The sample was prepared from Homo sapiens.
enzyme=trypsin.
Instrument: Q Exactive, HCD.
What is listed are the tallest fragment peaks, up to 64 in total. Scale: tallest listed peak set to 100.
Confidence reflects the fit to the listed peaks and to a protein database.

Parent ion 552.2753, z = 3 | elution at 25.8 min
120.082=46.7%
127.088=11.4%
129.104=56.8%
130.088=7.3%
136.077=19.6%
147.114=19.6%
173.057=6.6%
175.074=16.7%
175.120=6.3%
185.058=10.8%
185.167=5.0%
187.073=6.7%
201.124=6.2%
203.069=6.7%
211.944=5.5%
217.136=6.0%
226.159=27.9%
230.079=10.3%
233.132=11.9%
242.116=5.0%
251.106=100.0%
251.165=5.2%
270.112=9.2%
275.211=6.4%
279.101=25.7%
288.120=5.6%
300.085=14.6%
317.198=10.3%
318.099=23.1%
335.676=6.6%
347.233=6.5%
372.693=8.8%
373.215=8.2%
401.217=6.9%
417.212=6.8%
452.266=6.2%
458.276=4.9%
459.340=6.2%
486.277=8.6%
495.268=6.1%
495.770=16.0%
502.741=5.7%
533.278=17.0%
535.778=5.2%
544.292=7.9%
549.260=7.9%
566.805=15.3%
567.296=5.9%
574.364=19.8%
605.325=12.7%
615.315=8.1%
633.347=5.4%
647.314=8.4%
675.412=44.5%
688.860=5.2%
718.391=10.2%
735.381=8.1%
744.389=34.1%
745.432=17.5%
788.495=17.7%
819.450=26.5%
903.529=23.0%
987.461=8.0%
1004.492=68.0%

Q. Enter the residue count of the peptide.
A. 14 residues.

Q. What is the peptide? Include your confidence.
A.
1) DYFPKPYPNSEAAR (confident)

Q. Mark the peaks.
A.
- 120.08: immonium F
- 136.08: immonium Y
- 175.12: y1
- 251.11: a2
- 279.10: b2
- 317.20: y3
- 372.69: y7^2
- 486.28: internal PKPY
- 502.74: y9^2
- 533.28: y5
- 566.81: y10^2
- 615.32: y11^2
- 647.31: y6
- 688.86: y12^2
- 987.46: y9-17
- 1004.49: y9

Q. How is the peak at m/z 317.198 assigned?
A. You are looking at y3 at m/z 317.198, which corresponds to the last 3 residues (AAR), charge 1+.

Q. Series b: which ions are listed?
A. b2.

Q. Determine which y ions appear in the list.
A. y1, y3, y5, y6, y7, y9, y10, y11 and y12.